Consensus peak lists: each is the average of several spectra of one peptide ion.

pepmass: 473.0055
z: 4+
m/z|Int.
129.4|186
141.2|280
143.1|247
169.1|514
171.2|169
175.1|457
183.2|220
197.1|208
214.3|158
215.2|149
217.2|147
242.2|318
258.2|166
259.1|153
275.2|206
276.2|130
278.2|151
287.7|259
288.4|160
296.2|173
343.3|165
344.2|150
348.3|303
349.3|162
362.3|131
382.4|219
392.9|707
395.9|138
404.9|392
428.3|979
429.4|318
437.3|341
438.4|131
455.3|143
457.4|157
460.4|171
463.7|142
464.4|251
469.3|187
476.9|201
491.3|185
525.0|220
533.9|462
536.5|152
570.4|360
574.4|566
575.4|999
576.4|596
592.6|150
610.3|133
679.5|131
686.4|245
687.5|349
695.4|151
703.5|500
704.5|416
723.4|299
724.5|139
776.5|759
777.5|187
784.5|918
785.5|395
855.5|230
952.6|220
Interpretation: LMHHGFITPAPLHYVR [high]
Modified residues: none | Share of listed intensity explained: 40% | Order not fixed by the main ion series: L1-H3, H4-F6, I7-T8, Y14-V15
Explained peaks:
mz,ion
428.3,y7^2
784.5,y6
392.9,y6^2
574.4,y4
175.1,y1
785.5,y6 13C
687.5,y5
437.3,y3
723.4,b6
287.7,y4^2
855.5,y7
952.6,y8
382.4,b3
476.9,y8^2
469.3,b8^2
491.3,a4
460.4,b8-H2O^2
695.4,a6
217.2,a2
724.5,b6 13C
362.3,b6^2
438.4,y3 13C

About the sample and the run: Taxonomy: Zea mays. The fragmentation method was HCD. MS2 resolution: low (0.5 m/z tolerance).